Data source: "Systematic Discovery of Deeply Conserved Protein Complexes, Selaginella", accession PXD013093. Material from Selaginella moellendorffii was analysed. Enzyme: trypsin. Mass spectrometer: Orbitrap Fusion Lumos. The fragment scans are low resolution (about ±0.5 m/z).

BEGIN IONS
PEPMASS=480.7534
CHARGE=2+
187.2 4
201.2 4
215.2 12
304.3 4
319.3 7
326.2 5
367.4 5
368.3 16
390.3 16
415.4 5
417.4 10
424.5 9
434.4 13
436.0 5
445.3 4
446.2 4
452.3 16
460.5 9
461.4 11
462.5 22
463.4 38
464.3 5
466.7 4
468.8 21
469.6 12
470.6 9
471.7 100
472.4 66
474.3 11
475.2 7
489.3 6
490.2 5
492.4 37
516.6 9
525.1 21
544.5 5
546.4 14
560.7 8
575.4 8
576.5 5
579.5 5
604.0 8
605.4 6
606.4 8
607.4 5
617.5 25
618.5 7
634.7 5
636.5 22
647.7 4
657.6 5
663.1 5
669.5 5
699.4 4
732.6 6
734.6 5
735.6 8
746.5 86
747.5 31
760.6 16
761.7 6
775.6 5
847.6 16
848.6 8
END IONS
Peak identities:
ion	m/z
y2	304.3
y3	417.4
y4	546.4
y5	617.5
y6	746.5
y7	847.6
y7^2	424.5
b2	215.2
b4	415.4
b5	544.5
b6	657.6
b3-H2O	326.2
a2	187.2
precursor-H2O^2	471.7
y5 iso1	618.5
y6 iso1	747.5
y7 iso1	848.6
ID: ITEAELER
Assignment confidence: firm
Modifications: none
Precursor mass error: -0.1 ppm
Bond coverage: 6 of 7
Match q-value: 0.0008
Neutral mass: 959.492 Da
Residues whose order the peaks leave open: E7-R8